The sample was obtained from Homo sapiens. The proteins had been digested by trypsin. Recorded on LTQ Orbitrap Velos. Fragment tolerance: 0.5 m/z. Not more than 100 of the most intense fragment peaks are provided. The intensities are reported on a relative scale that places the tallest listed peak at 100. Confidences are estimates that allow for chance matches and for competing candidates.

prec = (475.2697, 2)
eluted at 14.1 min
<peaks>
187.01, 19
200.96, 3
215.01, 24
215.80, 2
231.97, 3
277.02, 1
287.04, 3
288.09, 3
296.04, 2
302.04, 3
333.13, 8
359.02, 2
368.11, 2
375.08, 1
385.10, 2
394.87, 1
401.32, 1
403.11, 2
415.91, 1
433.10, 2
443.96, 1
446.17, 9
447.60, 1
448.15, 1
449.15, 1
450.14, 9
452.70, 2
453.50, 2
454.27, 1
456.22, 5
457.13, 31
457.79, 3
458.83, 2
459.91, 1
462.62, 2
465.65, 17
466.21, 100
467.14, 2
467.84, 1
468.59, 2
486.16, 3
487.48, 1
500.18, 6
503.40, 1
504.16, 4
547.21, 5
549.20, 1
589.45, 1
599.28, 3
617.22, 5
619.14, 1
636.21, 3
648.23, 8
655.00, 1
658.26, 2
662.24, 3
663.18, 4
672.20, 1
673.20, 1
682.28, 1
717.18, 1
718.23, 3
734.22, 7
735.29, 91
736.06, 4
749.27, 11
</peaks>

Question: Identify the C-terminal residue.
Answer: R (arginine).

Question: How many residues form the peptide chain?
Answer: It has 9 residues.

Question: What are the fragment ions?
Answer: 231.97 y2, 333.13 y3, 446.17 y4, 547.21 y5, 648.23 y6, 735.29 y7, 368.11 y7 2+, 215.01 b2, 302.04 b3, 504.16 b5, 617.22 b6, 385.10 b4-H2O, 486.16 b5-H2O, 599.28 b6-H2O, 187.01 a2, 466.21 p-H2O 2+

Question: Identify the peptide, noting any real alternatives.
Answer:
#1 TLSTTITGR 99%

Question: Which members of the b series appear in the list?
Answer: b2, b3, b5 and b6.

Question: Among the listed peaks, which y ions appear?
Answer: y2, y3, y4, y5, y6 and y7.